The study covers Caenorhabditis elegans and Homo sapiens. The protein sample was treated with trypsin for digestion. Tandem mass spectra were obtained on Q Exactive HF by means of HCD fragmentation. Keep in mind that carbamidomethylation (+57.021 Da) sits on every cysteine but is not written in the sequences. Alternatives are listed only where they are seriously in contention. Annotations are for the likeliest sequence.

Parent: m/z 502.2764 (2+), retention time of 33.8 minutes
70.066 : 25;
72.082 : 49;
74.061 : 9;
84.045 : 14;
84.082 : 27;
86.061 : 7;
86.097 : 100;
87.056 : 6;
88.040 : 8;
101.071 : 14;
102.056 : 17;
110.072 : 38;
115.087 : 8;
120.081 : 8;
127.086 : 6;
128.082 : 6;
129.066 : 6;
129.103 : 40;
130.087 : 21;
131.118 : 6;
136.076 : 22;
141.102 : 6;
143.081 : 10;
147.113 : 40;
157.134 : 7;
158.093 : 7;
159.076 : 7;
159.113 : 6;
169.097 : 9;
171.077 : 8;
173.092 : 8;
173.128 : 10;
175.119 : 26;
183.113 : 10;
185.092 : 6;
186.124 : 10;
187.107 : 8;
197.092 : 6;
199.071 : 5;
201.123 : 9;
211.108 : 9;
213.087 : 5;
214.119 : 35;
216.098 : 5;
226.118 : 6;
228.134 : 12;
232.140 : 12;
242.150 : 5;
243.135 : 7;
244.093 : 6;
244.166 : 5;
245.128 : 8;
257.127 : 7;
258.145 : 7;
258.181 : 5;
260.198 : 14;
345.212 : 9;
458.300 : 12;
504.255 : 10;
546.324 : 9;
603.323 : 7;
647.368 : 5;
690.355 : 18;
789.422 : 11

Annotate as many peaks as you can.
y1	147.113
y2	260.198
y5	546.324
y6	647.368
b2	228.134
y1-H2O	129.103
y1-NH3	130.087
b2-NH3	211.108
immonium T	74.061
immonium E-H2O	84.045
immonium K-NH3	84.082
immonium L/I	86.097
immonium N	87.056
immonium Q	101.071
immonium E	102.056

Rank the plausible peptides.
LNETSAQLK
How sure: 99%

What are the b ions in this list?
b2.

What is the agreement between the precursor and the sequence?
Computed m/z 502.2746, giving +3.7 ppm error.

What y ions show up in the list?
y1, y2, y5 and y6.

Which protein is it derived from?
SAP domain-containing ribonucleoprotein (ccar-1, A0A0S4XR43, Caenorhabditis elegans), residues 1100 to 1108.